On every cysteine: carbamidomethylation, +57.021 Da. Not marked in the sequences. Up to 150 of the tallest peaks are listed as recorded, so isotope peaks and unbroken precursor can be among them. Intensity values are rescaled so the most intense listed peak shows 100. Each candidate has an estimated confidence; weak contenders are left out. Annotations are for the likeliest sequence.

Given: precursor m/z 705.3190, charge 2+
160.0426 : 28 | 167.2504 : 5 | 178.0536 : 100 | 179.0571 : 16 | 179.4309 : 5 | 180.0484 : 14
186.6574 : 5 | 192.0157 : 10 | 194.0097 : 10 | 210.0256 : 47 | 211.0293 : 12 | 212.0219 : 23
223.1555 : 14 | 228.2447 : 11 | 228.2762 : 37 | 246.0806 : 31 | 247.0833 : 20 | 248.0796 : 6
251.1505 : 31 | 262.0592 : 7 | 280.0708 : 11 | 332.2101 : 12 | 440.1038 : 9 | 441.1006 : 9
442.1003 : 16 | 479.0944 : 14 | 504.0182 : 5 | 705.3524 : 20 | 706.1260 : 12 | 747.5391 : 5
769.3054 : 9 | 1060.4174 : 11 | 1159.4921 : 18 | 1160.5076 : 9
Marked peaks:
769.3054: y7
1060.4174: y9 +YQ
1159.4921: y10 +V
251.1505: b2 +HL
332.2101: b3-H2O
223.1555: a2
Peptide: HLVYQACGSSCK
Confidence: 0.90
Modifications: only the fixed ones
Molecular formula: C58H92N18O19S2
Monoisotopic mass: 1408.6228 Da
Bond coverage: 3 of 11
Measured neutral mass: 1408.623 Da
Order not shown by the fragments: H1-L2, Y4-Q5, A6-K12

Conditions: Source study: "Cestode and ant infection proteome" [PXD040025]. Species sampled: Temnothorax nylanderi. Peptides were generated by digestion with trypsin. These are HCD spectra acquired on Q Exactive HF.